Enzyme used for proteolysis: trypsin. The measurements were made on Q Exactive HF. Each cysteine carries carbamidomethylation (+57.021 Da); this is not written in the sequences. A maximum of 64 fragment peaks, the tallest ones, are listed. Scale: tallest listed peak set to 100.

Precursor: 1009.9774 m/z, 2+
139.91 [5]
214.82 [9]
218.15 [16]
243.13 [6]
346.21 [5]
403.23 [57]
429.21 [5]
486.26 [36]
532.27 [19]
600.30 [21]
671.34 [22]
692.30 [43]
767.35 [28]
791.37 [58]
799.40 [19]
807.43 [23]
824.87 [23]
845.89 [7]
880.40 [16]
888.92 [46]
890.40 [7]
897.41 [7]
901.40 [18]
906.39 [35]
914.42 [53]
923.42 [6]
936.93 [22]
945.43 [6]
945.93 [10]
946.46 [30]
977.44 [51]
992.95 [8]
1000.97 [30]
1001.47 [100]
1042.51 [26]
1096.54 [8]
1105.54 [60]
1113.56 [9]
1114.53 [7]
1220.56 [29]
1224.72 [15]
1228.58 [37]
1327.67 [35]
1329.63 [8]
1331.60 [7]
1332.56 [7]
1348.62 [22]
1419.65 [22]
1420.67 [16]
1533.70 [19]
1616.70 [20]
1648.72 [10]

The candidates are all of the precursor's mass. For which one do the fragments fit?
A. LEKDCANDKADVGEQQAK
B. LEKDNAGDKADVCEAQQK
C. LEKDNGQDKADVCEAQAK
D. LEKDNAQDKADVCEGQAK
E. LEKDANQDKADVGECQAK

Choice D (LEKDNAQDKADVCEGQAK).

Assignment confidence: 0.99
Marked peaks: 218.15 = y2, 243.13 = b2, 346.21 = y3, 403.23 = y4, 429.21 = int. KDNA, 486.26 = b4, 532.27 = y5, 600.30 = b5, 671.34 = b6, 692.30 = y6, 767.35 = y14(2+), 791.37 = y7, 799.40 = b7, 824.87 = y15(2+), 880.40 = y16-NH3(2+), 888.92 = y16(2+), 901.40 = b16(2+), 906.39 = y8, 914.42 = b8, 936.93 = b17(2+), 977.44 = y9, 1000.97 = p-H2O(2+), 1001.47 = p-NH3(2+), 1042.51 = b9, 1096.54 = b10-NH3, 1105.54 = y10, 1113.56 = b10, 1220.56 = y11, 1228.58 = b11, 1327.67 = b12, 1331.60 = y12-NH3, 1348.62 = y12, 1419.65 = y13, 1533.70 = y14, 1616.70 = b14, 1648.72 = y15